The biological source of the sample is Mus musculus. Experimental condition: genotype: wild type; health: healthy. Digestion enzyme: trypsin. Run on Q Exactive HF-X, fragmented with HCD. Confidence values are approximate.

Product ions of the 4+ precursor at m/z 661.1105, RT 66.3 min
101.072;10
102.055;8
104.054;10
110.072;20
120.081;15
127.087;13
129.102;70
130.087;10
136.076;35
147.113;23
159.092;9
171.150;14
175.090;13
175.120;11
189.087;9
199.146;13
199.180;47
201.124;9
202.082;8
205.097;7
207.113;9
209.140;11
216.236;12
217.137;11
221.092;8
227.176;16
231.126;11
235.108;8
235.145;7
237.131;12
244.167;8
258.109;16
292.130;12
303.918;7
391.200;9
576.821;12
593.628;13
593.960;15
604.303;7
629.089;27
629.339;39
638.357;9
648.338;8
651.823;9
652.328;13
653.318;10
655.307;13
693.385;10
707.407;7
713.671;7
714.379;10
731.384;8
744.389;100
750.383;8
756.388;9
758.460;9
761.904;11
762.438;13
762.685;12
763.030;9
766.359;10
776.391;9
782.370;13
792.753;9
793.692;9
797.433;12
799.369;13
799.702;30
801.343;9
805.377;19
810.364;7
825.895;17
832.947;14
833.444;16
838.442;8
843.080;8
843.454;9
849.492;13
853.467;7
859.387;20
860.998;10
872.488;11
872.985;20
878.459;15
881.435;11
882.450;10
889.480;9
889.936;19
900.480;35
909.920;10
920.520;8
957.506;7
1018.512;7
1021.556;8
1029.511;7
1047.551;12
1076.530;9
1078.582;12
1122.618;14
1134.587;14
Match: KHALLEADVAAHQDRIDGITIQAR - 0.90
PTMs: none | Calculated monoisotopic mass: 2640.4096 Da | Intensity explained: 18% | Bond coverage: 13 of 23 | From protein: Spectrin alpha chain, non-erythrocytic 1 (Sptan1, P16546) | Residues: 719-742 | Organism: Mus musculus | Measured neutral mass: 2640.413 Da | Residues the ladder does not order: A3-L4, L5-D8, R15-D17, G18-I21, Q22-A23
Fragment matches: imm. Q = 101.072, imm. E = 102.055, imm. H = 110.072, y1 = 175.120, y23^4 = 629.089, y11^2 = 629.339, y12^2 = 693.385, y20^3 = 731.384, b14^2 = 750.383, y7 = 758.460, y13^2 = 761.904, y22^3 = 792.753, y14^2 = 797.433, y15^2 = 832.947, y15^2 isotope = 833.444, y23^3 = 838.442, b8 = 878.459, b21^2 = 1134.587